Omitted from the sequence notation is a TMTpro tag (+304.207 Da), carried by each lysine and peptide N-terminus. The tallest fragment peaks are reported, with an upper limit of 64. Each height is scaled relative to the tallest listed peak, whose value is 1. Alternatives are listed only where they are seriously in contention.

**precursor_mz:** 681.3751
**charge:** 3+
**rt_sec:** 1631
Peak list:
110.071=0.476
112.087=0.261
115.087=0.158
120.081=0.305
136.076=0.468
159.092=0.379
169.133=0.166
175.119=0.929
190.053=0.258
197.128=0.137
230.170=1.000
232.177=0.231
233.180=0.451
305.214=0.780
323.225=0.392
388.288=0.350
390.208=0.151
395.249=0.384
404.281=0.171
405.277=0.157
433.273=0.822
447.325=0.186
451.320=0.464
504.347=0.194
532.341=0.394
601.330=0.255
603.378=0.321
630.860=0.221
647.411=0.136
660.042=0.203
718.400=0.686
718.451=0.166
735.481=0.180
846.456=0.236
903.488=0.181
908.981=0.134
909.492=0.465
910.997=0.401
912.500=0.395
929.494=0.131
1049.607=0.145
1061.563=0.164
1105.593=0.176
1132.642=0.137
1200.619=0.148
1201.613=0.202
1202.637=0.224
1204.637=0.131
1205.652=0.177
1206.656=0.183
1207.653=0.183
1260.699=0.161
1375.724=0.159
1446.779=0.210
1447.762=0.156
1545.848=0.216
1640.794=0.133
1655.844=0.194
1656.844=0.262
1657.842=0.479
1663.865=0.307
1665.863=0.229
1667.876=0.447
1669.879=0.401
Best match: QVADQM[Oxidation]WQAGKR
Match confidence: firm, 99%
Bonds covered: 8 of 11
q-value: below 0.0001
Protein's organism: Homo sapiens
Observed mass: 2041.103 Da
Peak annotations:
175.119 y1
735.481 y4
1049.607 y6
433.273 b1
532.341 b2
603.378 b3
718.400 b4
846.456 b5
647.411 y3-NH3
718.451 y4-NH3
1446.779 y10-CH4SO
1545.848 y11-CH4SO
929.494 b6-CH4SO
405.277 a1
504.347 a2
660.042 precursor-CH4SO^3
112.087 immonium R-NH3
159.092 immonium W
305.214 intact tag

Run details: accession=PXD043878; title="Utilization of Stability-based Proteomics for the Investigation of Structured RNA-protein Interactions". Sample from Homo sapiens. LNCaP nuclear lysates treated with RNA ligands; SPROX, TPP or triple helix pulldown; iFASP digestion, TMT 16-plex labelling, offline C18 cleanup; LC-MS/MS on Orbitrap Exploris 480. Sample details: strain: LNCaP; material: nuclear lysate. Digestion: trypsin. Instrument used: Orbitrap Exploris 480. Fragmentation used: HCD.